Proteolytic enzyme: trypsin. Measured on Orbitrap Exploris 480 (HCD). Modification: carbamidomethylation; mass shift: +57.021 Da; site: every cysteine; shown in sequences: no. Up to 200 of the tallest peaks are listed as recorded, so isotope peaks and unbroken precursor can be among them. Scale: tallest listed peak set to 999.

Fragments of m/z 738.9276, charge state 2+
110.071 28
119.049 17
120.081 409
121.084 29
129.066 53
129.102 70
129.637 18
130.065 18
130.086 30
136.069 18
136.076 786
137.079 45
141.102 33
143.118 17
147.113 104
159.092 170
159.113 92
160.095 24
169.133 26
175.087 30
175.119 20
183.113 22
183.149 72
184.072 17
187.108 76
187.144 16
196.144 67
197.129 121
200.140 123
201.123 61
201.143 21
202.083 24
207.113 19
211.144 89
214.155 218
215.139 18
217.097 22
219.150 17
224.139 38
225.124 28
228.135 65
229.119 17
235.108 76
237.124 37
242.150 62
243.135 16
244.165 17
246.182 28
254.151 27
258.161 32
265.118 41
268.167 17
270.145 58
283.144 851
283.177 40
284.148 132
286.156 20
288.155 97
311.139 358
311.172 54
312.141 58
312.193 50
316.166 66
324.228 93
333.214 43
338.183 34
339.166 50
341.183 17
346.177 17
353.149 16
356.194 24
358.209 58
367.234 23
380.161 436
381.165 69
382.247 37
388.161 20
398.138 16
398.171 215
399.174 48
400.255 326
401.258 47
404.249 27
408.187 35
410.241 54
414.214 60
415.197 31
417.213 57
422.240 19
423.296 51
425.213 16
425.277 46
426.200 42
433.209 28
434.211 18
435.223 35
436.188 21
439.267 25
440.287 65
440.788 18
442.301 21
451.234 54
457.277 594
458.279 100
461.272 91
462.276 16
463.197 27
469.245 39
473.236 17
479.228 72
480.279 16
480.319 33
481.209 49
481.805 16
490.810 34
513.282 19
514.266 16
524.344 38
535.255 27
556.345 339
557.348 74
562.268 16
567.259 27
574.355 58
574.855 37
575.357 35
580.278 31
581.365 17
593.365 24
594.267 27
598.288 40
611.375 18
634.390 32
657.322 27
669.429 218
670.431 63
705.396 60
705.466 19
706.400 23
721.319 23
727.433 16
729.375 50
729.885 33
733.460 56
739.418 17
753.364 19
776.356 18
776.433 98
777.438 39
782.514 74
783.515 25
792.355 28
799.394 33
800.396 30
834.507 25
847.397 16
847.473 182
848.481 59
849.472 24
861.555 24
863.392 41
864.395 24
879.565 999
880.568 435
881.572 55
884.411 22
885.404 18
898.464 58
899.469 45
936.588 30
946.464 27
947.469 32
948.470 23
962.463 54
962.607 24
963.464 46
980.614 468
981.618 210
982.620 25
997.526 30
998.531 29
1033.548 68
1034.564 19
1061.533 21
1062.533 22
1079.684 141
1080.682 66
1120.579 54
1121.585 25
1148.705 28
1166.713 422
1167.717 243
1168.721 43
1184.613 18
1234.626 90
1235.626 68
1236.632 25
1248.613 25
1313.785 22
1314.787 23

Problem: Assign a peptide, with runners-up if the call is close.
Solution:
1. YFSVTPIIVGPGVK (99%)

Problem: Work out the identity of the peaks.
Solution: 120.08 -> immonium F, 121.08 -> immonium F M+1, 129.10 -> y1-H2O, 130.09 -> y1-NH3, 136.08 -> immonium Y, 137.08 -> immonium Y M+1, 147.11 -> y1, 159.11 -> internal SV-CO, 183.11 -> internal VT-H2O, 183.15 -> internal PI-CO, 187.11 -> internal SV, 201.12 -> internal VT, 207.11 -> internal FS-CO, 211.14 -> internal PI, 217.10 -> internal FS-H2O, 235.11 -> internal FS, 246.18 -> y2, 254.15 -> internal VGP, 270.15 -> internal SVT-H2O, 283.14 -> a2, 284.15 -> a2 M+1, 288.16 -> internal SVT, 311.14 -> b2, 311.17 -> internal VGPG, 312.14 -> b2 M+1, 312.19 -> internal TPI, 324.23 -> internal PII, 367.23 -> internal IVGP, 380.16 -> b3-H2O, 381.17 -> b3-H2O M+1, 382.25 -> y4-H2O, 398.17 -> b3, 399.17 -> b3 M+1, 400.26 -> y4, 401.26 -> y4 M+1, 423.30 -> internal PIIV, 425.28 -> internal TPII, 435.22 -> internal FSVT, 440.29 -> y9(2+), 440.79 -> y9(2+) M+1, 457.28 -> y5, 458.28 -> y5 M+1, 479.23 -> b4-H2O, 480.32 -> internal PIIVG, 481.81 -> y10-H2O(2+), 490.81 -> y10(2+), 556.35 -> y6, 557.35 -> y6 M+1, 580.28 -> b5-H2O, 598.29 -> b5, 669.43 -> y7, 670.43 -> y7 M+1, 782.51 -> y8, 783.52 -> y8 M+1, 879.57 -> y9, 880.57 -> y9 M+1, 881.57 -> y9 M+2, 962.61 -> y10-H2O, 980.61 -> y10, 981.62 -> y10 M+1, 982.62 -> y10 M+2, 1079.68 -> y11, 1080.68 -> y11 M+1, 1148.71 -> y12-H2O, 1166.71 -> y12, 1167.72 -> y12 M+1, 1168.72 -> y12 M+2, 1313.79 -> y13, 1314.79 -> y13 M+1
Probable second peptide in the scan: QINSWAAMLGASVK/2 at m/z 738.39, with 242.15 -> b2, 333.21 -> y3, 356.19 -> b3, 404.25 -> y4, 461.27 -> y5, 574.36 -> y6, 705.40 -> y7, 776.43 -> y8, 847.47 -> y9, 1033.55 -> y10, 1120.58 -> y11, 1234.63 -> y12